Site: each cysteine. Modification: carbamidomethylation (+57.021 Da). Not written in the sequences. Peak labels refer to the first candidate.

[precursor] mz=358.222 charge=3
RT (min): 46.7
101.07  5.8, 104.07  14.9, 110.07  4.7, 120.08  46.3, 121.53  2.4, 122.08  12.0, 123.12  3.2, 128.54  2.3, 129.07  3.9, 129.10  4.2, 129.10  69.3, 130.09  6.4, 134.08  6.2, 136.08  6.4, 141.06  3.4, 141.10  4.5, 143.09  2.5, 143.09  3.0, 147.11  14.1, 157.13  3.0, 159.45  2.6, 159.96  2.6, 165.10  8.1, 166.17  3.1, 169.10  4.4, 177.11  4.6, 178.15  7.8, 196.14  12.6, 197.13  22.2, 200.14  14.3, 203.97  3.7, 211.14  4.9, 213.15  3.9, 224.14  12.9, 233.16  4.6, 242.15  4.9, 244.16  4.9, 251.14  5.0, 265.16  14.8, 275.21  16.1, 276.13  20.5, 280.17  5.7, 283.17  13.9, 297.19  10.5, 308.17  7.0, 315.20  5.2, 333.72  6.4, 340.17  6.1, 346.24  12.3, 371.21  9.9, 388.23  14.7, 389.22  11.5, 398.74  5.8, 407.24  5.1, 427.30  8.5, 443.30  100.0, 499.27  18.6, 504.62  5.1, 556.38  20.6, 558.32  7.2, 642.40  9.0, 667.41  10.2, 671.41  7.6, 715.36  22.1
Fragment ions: 147.11 -> y1 | 275.21 -> y2 | 346.24 -> y3 | 443.30 -> y4 | 556.38 -> y5 | 242.15 -> b2 | 389.22 -> b3 | 129.10 -> y1-H2O | 130.09 -> y1-NH3 | 667.41 -> y6-NH3 | 224.14 -> b2-H2O | 371.21 -> b3-H2O | 499.27 -> b4-H2O | 101.07 -> a1 | 141.10 -> internal PA-CO | 169.10 -> internal PA | 200.14 -> internal AK | 211.14 -> internal LP | 276.13 -> internal FQ | 297.19 -> internal PAK | 120.08 -> F immonium
Putative IDs:
#1 QLFQLPAKK - 0.99
PTMs: none; Formula: C51H85N13O12; Monoisotopic mass: 1071.6441 Da; Intensity explained: 58%; Backbone bonds with an ion: 7 of 8; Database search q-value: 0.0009; Protein's organism: Homo sapiens; Stretches of unproven order: Q1-L2

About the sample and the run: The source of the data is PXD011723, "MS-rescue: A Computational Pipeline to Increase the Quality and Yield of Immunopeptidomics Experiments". The biological source of the sample is Homo sapiens. Detergent lysis, W6/32 anti-HLA class I immunoprecipitation, acid elution, reversed-phase prefractionation pooled into two fractions (odd/even), nano-UPLC-MS/MS on Orbitrap Fusion Lumos, unspecific cleavage, label-free. No digest: the peptides were measured without adding a protease. The instrument in this experiment was Orbitrap Fusion Lumos.